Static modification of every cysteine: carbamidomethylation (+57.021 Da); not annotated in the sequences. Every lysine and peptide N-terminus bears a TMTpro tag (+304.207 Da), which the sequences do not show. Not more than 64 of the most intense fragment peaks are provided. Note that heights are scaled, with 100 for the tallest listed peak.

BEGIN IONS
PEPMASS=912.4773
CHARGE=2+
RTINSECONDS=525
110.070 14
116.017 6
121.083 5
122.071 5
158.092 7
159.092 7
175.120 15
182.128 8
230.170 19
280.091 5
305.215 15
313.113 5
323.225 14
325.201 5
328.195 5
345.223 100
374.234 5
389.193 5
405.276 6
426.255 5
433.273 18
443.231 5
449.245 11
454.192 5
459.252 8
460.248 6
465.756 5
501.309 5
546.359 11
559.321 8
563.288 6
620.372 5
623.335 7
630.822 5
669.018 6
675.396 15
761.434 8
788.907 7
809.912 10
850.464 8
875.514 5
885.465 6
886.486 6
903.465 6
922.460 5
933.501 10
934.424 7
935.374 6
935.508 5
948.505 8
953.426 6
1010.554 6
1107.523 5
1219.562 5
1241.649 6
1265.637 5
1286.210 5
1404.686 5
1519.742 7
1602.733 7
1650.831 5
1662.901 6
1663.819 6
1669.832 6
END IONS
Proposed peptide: QIQ[Deamidated]SLTCEVDGLR - near certain, 99%
Modified residues: deamidation on Q3
Formula: C70[13C]7H131N19[15N]2O27S
Monoisotopic mass: 1822.9420 Da
Error: -1.0 ppm
Protein match: Peripherin (PRPH, P41219)
Measured neutral mass: 1822.940 Da
Order not shown by the fragments: S4-L5, T6-E8, G11-L12
Annotation:
158.092	y1-NH3
175.120	y1
305.215	cleaved tag
328.195	y3-NH3
345.223	y3
405.276	a1
433.273	b1
443.231	y4-NH3
460.248	y4
546.359	b2
559.321	y5
675.396	b3
875.514	b5
903.465	precursor-H2O^2+
1265.637	b8
1519.742	b11-NH3

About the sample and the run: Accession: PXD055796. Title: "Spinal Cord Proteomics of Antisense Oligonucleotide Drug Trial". The sample was sourced from Homo sapiens. Sample details: run type: fraction series; material: spinal cord tissue; extract: high-pH reversed-phase peptide fraction; fraction: 55. The protein sample was treated with trypsin for digestion. MS instrument: Orbitrap Astral | fragmentation: HCD.